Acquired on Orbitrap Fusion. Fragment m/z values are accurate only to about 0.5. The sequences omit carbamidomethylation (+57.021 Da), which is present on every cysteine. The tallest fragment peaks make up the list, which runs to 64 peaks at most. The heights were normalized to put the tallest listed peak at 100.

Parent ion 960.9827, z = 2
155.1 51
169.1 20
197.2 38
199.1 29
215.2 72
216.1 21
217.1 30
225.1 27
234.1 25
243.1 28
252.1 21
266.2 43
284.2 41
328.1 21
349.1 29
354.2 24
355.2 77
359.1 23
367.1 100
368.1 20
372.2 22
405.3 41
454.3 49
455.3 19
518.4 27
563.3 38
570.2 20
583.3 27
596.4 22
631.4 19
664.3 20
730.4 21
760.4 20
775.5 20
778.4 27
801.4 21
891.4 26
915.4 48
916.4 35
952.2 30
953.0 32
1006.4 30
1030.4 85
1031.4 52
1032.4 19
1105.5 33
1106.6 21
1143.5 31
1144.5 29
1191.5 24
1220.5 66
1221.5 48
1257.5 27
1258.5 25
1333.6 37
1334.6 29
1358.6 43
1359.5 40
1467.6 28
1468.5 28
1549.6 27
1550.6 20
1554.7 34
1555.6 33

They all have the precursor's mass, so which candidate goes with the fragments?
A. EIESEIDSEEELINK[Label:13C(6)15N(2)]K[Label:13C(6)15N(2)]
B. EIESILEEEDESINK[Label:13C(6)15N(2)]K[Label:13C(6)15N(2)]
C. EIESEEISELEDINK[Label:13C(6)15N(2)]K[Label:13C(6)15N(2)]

Choose A, EIESEIDSEEELINK[Label:13C(6)15N(2)]K[Label:13C(6)15N(2)].

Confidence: confident, 99%
Matched peaks: a2 215.2; y10 1220.5; y1 155.1; y10 13C 1221.5; y3 405.3; y11 1333.6; y9 1105.5; precursor-H2O^2+ 952.2; y11 13C 1334.6; b2 243.1; y4 518.4; b2-H2O 225.1; y13 1549.6; b3-H2O 354.2; b3 372.2; y9 13C 1106.6; y6 760.4; y13 13C 1550.6; b5-H2O 570.2; y13^2+ 775.5; b9 1032.4; y5 631.4